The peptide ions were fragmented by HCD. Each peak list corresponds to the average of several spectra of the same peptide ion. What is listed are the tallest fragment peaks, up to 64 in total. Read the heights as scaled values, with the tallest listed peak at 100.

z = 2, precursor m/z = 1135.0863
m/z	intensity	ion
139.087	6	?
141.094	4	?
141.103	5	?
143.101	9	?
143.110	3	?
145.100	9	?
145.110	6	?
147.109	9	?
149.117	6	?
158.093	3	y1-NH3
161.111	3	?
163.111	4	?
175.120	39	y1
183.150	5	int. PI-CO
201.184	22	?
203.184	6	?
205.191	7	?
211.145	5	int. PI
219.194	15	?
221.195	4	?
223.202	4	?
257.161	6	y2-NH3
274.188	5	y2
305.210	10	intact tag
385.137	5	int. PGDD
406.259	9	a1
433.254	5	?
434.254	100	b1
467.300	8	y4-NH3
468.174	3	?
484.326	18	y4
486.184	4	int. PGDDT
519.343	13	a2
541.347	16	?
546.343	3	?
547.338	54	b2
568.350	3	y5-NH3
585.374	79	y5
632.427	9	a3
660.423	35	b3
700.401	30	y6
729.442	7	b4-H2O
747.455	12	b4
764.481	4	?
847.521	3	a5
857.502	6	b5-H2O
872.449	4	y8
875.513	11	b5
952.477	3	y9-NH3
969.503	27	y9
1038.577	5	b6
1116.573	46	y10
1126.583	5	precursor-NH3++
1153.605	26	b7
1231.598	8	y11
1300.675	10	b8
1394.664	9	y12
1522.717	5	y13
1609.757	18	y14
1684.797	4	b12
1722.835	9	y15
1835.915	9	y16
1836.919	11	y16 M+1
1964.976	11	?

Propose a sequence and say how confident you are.
(itraq8)-ELLSQYDFPGDDTPIVR
Probability correct: 99%

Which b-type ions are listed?
b1, b2, b3, b4, b5, b6, b7, b8 and b12.